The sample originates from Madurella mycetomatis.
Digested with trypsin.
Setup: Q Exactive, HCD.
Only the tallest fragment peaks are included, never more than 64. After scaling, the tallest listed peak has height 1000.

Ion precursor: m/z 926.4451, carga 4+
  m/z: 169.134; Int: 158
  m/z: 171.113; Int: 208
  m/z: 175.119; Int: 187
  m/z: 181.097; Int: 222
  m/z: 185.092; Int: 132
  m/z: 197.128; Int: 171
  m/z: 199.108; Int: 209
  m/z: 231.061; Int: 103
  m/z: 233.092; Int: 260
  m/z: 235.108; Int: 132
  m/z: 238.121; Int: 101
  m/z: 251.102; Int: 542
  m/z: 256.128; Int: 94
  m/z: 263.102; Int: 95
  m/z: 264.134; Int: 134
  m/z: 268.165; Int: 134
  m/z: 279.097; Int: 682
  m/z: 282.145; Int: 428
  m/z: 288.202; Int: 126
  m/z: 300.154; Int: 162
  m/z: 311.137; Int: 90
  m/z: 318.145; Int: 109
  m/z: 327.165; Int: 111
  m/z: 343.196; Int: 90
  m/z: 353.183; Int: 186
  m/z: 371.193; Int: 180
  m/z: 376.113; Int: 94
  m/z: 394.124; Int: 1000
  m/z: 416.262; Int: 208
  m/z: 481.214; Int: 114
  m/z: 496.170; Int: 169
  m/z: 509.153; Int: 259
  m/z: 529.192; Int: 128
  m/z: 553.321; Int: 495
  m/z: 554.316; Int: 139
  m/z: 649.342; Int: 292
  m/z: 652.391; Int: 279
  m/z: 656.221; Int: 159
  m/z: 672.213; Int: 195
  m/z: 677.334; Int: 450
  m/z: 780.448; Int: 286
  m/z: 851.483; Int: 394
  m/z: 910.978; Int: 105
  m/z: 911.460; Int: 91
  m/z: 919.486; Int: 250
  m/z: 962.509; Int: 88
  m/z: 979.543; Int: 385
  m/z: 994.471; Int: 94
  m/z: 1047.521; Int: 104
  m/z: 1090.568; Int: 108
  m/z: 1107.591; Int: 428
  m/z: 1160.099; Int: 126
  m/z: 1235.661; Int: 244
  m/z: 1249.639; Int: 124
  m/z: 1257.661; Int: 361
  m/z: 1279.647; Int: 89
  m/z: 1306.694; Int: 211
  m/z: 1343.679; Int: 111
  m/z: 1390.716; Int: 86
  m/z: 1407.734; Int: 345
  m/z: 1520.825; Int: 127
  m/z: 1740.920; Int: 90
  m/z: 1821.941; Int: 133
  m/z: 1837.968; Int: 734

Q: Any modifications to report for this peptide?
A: None.

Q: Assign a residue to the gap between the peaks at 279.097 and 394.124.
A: The match is aspartate (D): gap 115.027, residue mass 115.027.

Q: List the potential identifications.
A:
1) YDDYDFPTTAPVAQSGHPGYLTAQQQAQVHQLR, very strong

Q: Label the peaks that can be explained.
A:
int PV-28 169.134
int VA 171.113
y_1 175.119
int PT-18 181.097
int PV 197.128
int PT 199.108
int DD 231.061
int DF-28 235.108
a_2 251.102
int DF 263.102
int APV 268.165
b_2 279.097
int PTT-18 282.145
y_2 288.202
int PTT 300.154
int PGY 318.145
int PTTA 371.193
b_3-18 376.113
b_3 394.124
y_3 416.262
int DDYD 509.153
y_4 553.321
y_5 652.391
b_5 672.213
y_6 780.448
y_7 851.483
y_16-17(2+) 910.978
y_16(2+) 919.486
y_8-17 962.509
y_8 979.543
y_9-17 1090.568
y_9 1107.591
y_10 1235.661
y_23(2+) 1257.661
y_11 1306.694
y_25(2+) 1343.679
y_12-17 1390.716
y_12 1407.734
y_13 1520.825
y_15 1740.920
y_16 1837.968

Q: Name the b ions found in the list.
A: b2, b3 and b5.

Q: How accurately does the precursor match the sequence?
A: A theoretical m/z of 926.4447 puts the error at +0.4 ppm.

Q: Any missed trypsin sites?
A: The peptide contains none.

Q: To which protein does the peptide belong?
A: Sec14 cytosolic factor (MMYC01_205743, A0A175W225), residues 15 to 47.